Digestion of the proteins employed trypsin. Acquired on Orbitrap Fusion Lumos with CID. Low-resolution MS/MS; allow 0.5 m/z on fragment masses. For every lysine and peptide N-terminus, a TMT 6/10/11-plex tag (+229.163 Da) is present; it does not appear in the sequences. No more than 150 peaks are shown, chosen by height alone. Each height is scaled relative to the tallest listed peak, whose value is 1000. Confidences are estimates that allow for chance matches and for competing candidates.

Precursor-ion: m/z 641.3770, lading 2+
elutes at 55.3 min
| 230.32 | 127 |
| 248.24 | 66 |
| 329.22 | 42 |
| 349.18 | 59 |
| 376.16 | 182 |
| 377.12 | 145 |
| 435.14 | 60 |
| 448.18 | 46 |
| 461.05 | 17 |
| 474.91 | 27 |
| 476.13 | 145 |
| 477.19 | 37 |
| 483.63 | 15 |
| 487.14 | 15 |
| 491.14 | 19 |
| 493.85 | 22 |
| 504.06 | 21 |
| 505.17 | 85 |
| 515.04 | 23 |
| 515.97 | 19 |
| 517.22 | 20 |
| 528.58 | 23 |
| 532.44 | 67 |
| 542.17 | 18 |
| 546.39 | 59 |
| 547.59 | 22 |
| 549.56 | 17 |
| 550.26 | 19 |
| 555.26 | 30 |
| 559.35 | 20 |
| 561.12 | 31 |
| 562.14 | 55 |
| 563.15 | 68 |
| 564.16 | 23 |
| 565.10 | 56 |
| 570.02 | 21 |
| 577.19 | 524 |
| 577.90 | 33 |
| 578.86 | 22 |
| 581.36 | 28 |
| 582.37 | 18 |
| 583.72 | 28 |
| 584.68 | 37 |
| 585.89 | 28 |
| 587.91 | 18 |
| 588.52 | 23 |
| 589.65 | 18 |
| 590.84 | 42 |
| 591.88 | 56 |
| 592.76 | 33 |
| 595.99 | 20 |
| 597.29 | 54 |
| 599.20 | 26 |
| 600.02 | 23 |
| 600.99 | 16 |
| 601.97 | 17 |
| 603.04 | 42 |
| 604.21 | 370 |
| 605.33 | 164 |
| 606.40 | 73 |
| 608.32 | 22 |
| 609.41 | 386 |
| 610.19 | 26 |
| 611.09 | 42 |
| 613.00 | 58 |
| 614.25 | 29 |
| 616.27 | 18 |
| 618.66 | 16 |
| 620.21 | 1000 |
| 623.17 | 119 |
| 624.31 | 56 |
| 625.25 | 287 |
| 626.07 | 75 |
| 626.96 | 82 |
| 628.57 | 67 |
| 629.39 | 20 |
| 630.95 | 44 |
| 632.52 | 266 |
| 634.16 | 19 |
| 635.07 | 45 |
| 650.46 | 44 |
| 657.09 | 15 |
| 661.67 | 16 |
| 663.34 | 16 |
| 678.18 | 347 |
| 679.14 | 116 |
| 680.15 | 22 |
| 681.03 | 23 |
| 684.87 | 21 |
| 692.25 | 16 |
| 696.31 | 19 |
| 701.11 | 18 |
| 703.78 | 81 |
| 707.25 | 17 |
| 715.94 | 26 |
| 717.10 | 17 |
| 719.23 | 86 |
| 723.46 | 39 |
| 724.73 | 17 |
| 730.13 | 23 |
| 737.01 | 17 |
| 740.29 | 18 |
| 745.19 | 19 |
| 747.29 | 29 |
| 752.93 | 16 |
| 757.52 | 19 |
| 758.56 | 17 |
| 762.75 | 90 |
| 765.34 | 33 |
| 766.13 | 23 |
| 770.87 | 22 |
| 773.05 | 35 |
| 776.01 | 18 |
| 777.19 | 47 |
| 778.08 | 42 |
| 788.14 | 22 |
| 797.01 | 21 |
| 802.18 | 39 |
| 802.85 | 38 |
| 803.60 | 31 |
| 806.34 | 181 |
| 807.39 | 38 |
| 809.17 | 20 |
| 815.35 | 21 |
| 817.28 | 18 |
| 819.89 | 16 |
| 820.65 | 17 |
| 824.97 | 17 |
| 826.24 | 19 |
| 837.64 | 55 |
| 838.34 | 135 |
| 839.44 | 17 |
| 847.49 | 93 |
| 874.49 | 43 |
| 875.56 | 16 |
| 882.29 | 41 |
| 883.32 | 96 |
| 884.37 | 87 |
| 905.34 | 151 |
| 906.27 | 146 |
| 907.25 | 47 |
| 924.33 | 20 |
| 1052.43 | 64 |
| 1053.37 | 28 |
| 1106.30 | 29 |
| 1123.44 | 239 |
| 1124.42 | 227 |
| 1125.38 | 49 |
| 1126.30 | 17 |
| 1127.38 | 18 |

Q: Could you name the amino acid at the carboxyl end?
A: That is lysine (K).

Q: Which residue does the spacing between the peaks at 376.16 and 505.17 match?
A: Gap 129.01: glutamate (E), residue mass 129.04.

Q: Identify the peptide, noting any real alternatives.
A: {"FVSDVEK": 0.99}

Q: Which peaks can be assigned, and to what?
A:
a1 349.18
y1 376.16
b1 377.12
a2 448.18
b2 476.13
b2 13C 477.19
y2 505.17
b3 563.15
b3 13C 564.16
y3 604.21
y3 13C 605.33
p-H2O(2+) 632.52
b4 678.18
b4 13C 679.14
y4 719.23
b5 777.19
y5 806.34
y5 13C 807.39
y6 905.34